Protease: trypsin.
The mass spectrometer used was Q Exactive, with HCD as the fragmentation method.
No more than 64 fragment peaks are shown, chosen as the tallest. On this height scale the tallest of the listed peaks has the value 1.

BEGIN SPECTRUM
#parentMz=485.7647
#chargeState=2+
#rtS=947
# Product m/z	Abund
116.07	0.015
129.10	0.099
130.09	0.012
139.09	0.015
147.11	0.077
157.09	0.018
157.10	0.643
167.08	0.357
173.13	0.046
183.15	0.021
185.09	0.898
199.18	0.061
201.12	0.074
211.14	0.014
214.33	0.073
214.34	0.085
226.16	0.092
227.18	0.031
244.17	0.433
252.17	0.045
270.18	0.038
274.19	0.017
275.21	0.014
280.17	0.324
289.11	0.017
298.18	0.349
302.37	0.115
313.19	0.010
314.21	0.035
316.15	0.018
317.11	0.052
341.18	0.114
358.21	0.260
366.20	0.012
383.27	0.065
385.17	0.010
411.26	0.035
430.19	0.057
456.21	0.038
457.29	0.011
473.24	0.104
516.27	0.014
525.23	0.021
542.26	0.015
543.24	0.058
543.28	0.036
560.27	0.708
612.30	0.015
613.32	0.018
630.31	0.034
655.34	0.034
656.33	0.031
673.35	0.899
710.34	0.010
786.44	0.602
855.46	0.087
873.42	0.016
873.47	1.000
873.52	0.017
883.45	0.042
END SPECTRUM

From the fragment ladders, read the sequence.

Since the precursor at m/z 485.7647 has charge 2+, its neutral mass is 969.515 Da.

y series from the C-terminal end, starting value H2O + H+ (19.018):
y1 147.11: +128.09 = K
y2 244.17: +97.06 = P
y3 358.21: +114.04 = N
y4 473.24: +115.03 = D
y5 560.27: +87.03 = S
y6 673.35: +113.08 = L/I
y7 786.44: +113.09 = L/I
y8 873.47: +87.03 = S
From the end of the y ladder to the whole peptide (MH+): 97.05 = P

b ladder, starting at 1.007 for a proton, read from the N-terminus:
b2 185.09: +184.08 = a gap that fits P + S (order open)
b3 298.18: +113.09 = L/I
b4 411.26: +113.08 = L/I
b6 613.32: +202.06 = a gap that fits A + M, or D + S (order open)
Difference between MH+ less water and the last b ion: 339.19 = unidentified residues

The matched sequence, PSIISDNPK, has a theoretical mass of 969.513 Da. The ladders do not distinguish L from I.

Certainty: 0.99
Ions assigned: 873.47 y8, 673.35 y6, 185.09 b2, 560.27 y5, 157.10 a2, 786.44 y7, 244.17 y2, 167.08 b2-H2O, 298.18 b3, 280.17 b3-H2O, 358.21 y3, 341.18 y3-NH3, 473.24 y4, 129.10 y1-H2O, 226.16 y2-H2O, 855.46 y8-H2O, 147.11 y1, 201.12 internal SI, 383.27 a4, 199.18 internal II-CO, 543.24 y5-NH3, 430.19 internal ISDN, 317.11 internal SDN, 173.13 internal SI-CO, 456.21 y4-NH3, 270.18 a3, 314.21 internal SII, 411.26 b4, 655.34 y6-H2O, 656.33 y6-NH3, 227.18 internal II, 613.32 b6, 316.15 internal ISD, 542.26 y5-H2O, 130.09 y1-NH3, 710.34 b7-NH3